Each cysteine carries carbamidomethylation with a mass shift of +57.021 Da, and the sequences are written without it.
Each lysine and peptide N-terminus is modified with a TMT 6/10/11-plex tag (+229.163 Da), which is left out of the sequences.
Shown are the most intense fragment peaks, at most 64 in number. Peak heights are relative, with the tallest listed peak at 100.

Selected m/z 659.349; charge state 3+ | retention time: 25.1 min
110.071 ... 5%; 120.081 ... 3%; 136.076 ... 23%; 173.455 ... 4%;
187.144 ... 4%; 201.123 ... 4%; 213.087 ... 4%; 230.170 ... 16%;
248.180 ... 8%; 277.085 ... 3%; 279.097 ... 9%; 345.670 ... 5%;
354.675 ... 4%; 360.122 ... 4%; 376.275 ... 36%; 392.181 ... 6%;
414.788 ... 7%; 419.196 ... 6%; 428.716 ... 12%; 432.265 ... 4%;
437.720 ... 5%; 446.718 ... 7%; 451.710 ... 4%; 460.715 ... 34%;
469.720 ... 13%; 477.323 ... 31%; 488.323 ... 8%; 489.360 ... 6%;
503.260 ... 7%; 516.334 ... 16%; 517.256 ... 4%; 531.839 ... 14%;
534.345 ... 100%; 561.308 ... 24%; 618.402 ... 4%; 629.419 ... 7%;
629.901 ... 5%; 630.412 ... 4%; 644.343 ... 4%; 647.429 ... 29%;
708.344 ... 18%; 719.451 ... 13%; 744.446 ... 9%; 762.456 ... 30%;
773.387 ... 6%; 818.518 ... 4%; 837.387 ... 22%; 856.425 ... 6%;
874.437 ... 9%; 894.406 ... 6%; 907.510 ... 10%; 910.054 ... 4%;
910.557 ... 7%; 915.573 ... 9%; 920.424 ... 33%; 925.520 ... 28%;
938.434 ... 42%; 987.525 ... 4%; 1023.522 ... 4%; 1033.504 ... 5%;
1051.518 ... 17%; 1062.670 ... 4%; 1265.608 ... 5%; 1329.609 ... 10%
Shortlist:
1) TTEM[+15.9949]ETIYDLGTK: 99%
Mods: oxidation on M4
Chemical formula: C80[13C]8H144N16[15N]2O30S
Theoretical neutral mass: 1975.0226 Da
Intensity explained: 70%
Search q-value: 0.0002
Measured neutral mass: 1975.025 Da
Peak labels:
110.071 ... 5% [unassigned]; 120.081 ... 3% [unassigned]; 136.076 ... 23% [imm(Y)]; 173.455 ... 4% [unassigned];
187.144 ... 4% [unassigned]; 201.123 ... 4% [unassigned]; 213.087 ... 4% [unassigned]; 230.170 ... 16% [whole tag];
248.180 ... 8% [unassigned]; 277.085 ... 3% [int(EM[+15.9949])]; 279.097 ... 9% [int(YD)]; 345.670 ... 5% [unassigned];
354.675 ... 4% [unassigned]; 360.122 ... 4% [unassigned]; 376.275 ... 36% [y1]; 392.181 ... 6% [int(IYD)];
414.788 ... 7% [unassigned]; 419.196 ... 6% [unassigned]; 428.716 ... 12% [unassigned]; 432.265 ... 4% [b2];
437.720 ... 5% [unassigned]; 446.718 ... 7% [unassigned]; 451.710 ... 4% [unassigned]; 460.715 ... 34% [unassigned];
469.720 ... 13% [unassigned]; 477.323 ... 31% [y2]; 488.323 ... 8% [unassigned]; 489.360 ... 6% [unassigned];
503.260 ... 7% [unassigned]; 516.334 ... 16% [y3-H2O]; 517.256 ... 4% [unassigned]; 531.839 ... 14% [unassigned];
534.345 ... 100% [y3]; 561.308 ... 24% [b3]; 618.402 ... 4% [unassigned]; 629.419 ... 7% [y4-H2O];
629.901 ... 5% [unassigned]; 630.412 ... 4% [unassigned]; 644.343 ... 4% [b4-CH4SO]; 647.429 ... 29% [y4];
708.344 ... 18% [b4]; 719.451 ... 13% [unassigned]; 744.446 ... 9% [y5-H2O]; 762.456 ... 30% [y5];
773.387 ... 6% [b5-CH4SO]; 818.518 ... 4% [unassigned]; 837.387 ... 22% [b5]; 856.425 ... 6% [unassigned];
874.437 ... 9% [b6-CH4SO]; 894.406 ... 6% [unassigned]; 907.510 ... 10% [y6-H2O]; 910.054 ... 4% [unassigned];
910.557 ... 7% [unassigned]; 915.573 ... 9% [unassigned]; 920.424 ... 33% [b6-H2O]; 925.520 ... 28% [y6];
938.434 ... 42% [b6]; 987.525 ... 4% [b7-CH4SO]; 1023.522 ... 4% [a7]; 1033.504 ... 5% [b7-H2O];
1051.518 ... 17% [b7]; 1062.670 ... 4% [unassigned]; 1265.608 ... 5% [b9-CH4SO]; 1329.609 ... 10% [b9]
Likely co-fragmented peptide: KAVAFSPVTELK (3+), giving y2 (489.360) | y3 (618.402) | y4 (719.451) | y5 (818.518) | y6 (915.573) | b6 (1062.670)

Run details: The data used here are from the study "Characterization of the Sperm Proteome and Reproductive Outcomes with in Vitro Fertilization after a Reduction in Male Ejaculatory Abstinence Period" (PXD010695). Derived from Homo sapiens. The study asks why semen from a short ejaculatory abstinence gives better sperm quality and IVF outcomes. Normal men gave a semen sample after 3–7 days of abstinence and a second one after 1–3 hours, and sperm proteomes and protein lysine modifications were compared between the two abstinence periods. Sample conditions: material: sperm from semen; clinical group: normal. Digestion was done with trypsin. MS2 spectra: HCD, acquired on Orbitrap Fusion.